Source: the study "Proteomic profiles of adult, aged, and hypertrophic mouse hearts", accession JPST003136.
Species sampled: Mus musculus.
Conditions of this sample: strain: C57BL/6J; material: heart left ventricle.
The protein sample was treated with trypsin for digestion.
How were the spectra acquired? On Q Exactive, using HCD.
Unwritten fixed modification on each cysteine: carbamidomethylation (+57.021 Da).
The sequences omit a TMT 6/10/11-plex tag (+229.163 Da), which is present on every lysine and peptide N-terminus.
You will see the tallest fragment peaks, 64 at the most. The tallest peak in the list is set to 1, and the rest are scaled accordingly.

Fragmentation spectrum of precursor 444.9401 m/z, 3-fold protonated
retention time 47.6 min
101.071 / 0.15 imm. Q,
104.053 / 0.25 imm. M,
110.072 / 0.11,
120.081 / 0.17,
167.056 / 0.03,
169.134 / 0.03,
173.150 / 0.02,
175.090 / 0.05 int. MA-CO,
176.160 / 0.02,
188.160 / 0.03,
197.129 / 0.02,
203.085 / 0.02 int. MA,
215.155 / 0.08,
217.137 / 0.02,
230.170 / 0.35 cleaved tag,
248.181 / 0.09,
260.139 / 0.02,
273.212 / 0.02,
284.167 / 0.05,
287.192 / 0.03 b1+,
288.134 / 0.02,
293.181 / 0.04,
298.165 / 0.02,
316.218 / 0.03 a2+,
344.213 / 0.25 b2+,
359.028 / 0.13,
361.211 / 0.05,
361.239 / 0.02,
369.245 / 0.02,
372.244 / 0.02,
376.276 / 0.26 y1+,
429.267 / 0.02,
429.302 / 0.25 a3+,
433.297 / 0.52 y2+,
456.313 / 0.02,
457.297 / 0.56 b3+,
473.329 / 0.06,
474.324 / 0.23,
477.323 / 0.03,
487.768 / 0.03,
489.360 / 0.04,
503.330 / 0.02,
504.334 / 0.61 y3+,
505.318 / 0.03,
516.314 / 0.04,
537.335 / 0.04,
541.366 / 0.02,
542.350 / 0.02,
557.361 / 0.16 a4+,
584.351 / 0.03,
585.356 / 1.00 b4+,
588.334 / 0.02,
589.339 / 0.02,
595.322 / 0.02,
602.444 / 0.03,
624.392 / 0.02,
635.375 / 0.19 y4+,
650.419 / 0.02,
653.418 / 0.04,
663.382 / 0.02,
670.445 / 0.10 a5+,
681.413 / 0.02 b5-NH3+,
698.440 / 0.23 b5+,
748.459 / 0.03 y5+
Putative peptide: GGIQIMAGK
Reliability: confident, 99%
PTMs: only the fixed ones; Calculated monoisotopic mass: 1331.8001 Da; Mass error: -1.2 ppm; Explained intensity: 73%; Cleavages seen: 8 of 8; Taxon: Mus musculus; Precursor neutral mass: 1331.798 Da; Residues whose order the peaks leave open: none